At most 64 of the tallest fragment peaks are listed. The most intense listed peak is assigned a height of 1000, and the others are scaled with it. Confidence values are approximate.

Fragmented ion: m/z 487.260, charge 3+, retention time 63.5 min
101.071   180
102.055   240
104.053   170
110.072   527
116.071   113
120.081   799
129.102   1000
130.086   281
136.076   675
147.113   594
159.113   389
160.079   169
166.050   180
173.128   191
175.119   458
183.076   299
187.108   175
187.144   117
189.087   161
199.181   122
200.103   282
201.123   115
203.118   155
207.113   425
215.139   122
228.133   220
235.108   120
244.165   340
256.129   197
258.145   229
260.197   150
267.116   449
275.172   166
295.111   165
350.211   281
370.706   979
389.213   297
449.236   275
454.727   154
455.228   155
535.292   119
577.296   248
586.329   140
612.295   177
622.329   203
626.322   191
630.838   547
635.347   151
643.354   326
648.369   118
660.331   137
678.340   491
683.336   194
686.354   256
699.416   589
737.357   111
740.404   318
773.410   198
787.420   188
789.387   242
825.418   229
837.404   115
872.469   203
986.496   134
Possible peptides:
1. AQGRPISDFVNQK [high, 99%]
Monoisotopic mass: 1458.7579 Da; Backbone bonds with an ion: 7 of 12; Observed mass: 1458.758 Da
Peak identities: 101.071 (Imm-Q) | 120.081 (Imm-F) | 129.102 (y_1-H2O) | 130.086 (y_1-NH3) | 147.113 (y_1) | 183.076 (b_2-NH3) | 200.103 (b_2) | 207.113 (b_4²⁺) | 258.145 (y_2-NH3) | 275.172 (y_2) | 389.213 (y_3) | 622.329 (y_11-NH3²⁺) | 630.838 (y_11²⁺) | 635.347 (y_5) | 686.354 (y_12-NH3²⁺) | 825.418 (b_8) | 837.404 (y_7)

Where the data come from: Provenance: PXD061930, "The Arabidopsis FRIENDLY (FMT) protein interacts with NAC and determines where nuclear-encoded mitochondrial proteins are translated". Sample origin: Arabidopsis thaliana. Sample conditions: material: seedlings; time: 8 days growth, 6 h biotin labelling; medium: liquid medium; extract: streptavidin-purified biotinylated proteins, on-bead trypsin digest. The digestion used trypsin. What were the spectra measured on? Q Exactive Plus.